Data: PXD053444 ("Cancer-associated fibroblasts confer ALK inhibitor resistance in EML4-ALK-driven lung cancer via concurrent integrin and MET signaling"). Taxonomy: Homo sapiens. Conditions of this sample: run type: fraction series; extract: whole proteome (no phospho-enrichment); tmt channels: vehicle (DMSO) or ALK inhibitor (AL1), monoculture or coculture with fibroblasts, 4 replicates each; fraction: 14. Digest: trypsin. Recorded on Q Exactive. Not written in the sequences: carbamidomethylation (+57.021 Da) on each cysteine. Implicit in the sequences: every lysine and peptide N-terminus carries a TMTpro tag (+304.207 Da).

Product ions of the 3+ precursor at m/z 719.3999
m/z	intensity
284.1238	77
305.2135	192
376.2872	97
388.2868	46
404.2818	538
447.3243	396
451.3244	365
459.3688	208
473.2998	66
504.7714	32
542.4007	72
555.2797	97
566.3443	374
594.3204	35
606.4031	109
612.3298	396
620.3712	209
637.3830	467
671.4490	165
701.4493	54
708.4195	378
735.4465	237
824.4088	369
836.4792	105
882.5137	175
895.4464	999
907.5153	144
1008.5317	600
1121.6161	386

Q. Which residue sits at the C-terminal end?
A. Lysine, written K.

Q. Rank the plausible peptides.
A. {"GSYPDAILQAQAADK": "99%"}

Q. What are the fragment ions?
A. b6 (895.4464), b7 (1008.5317), y3 (637.3830), b3 (612.3298), b8 (1121.6161), y4 (708.4195), y2 (566.3443), b5 (824.4088), tag ion (305.2135), y6 (907.5153), y5 (836.4792), internal PDA (284.1238), b3-H2O (594.3204)

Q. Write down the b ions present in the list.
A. b3, b5, b6, b7 and b8.